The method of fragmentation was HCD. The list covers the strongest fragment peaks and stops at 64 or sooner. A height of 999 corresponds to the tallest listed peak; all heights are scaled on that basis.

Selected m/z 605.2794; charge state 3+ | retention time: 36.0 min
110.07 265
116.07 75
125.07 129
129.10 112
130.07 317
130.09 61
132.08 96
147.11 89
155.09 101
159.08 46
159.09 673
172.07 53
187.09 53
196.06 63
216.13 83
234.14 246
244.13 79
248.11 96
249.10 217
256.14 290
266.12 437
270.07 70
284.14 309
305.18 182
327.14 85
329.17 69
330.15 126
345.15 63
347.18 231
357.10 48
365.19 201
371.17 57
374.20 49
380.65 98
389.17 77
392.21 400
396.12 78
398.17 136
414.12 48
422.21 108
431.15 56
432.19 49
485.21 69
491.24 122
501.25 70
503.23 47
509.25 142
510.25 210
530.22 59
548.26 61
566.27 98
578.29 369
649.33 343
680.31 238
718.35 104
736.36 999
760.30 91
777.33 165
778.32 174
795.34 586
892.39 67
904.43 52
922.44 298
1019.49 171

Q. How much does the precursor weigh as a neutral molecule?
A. 1812.816 Da, which is the difference m/z − 1.00728 multiplied by 3.

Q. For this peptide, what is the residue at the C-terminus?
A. Lysine, written K.

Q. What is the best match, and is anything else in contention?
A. HQVGSGNDPWSAWSASK [99%]

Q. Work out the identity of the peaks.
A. 110.07 -> immonium H | 129.10 -> y1-H2O+ | 130.09 -> y1-NH3+ | 147.11 -> y1+ | 159.08 -> int(SA) | 159.09 -> immonium W | 172.07 -> int(GN) | 216.13 -> y2-H2O+ | 234.14 -> y2+ | 244.13 -> int(VGS) | 248.11 -> b2-H2O+ | 249.10 -> b2-NH3+ | 256.14 -> int(PW-CO) | 266.12 -> b2+ | 284.14 -> int(PW) | 305.18 -> y3+ | 327.14 -> int(WSA-H2O) | 345.15 -> int(WSA) | 347.18 -> b3-H2O+ | 365.19 -> b3+ | 371.17 -> int(PWS) | 374.20 -> y4-H2O+ | 389.17 -> b8-H2O++ | 392.21 -> y4+ | 398.17 -> b8++ | 422.21 -> b4+ | 491.24 -> b5-H2O+ | 501.25 -> y9-H2O++ | 509.25 -> b5+ | 510.25 -> y9++ | 548.26 -> b6-H2O+ | 566.27 -> b6+ | 578.29 -> y5+ | 649.33 -> y6+ | 680.31 -> b7+ | 718.35 -> y7-H2O+ | 736.36 -> y7+ | 777.33 -> b8-H2O+ | 778.32 -> b8-NH3+ | 795.34 -> b8+ | 892.39 -> b9+ | 904.43 -> y8-H2O+ | 922.44 -> y8+ | 1019.49 -> y9+

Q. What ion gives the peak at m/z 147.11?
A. The peak at m/z 147.11 comes from y1+, that is, the last residue (K), charge 1+.